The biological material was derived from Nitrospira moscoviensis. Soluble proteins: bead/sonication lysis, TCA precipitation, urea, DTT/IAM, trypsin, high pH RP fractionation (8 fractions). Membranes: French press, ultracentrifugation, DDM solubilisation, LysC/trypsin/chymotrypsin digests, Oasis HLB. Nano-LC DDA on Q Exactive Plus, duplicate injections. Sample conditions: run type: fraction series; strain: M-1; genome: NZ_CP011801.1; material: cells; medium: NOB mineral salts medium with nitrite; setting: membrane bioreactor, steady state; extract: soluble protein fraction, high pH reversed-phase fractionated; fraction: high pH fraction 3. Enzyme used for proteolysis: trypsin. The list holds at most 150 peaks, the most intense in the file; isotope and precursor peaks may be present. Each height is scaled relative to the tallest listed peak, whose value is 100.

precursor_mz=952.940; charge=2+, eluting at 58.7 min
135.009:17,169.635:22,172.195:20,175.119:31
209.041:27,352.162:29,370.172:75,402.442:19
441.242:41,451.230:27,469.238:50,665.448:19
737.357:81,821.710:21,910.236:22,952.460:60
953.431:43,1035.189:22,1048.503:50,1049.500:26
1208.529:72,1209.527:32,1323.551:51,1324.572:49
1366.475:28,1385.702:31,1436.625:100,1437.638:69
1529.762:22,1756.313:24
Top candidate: SGGPAVIDC[+57.0215]PVDYGENVR - probable, 90%
Mods: carbamidomethylation on C9
Elemental formula: C80H125N23O29S
Intensity explained: 62%
Bonds covered: 7 of 17
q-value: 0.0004
Protein: Thiamine pyrophosphate enzyme, central domain family (NITMOv2_4047, A0A0K2GHN4)
Measured neutral mass: 1903.865 Da
Residues the ladder does not order: S1-A5, P10-D12, Y13-V17
Matched peaks: 175.119 = y1 | 352.162 = b5-H2O | 370.172 = b5 | 441.242 = a6 | 451.230 = b6-H2O | 469.238 = b6 | 737.357 = y6 | 1048.503 = y9 | 1049.500 = y9 isotope | 1208.529 = y10 | 1209.527 = y10 isotope | 1323.551 = y11 | 1436.625 = y12 | 1437.638 = y12 isotope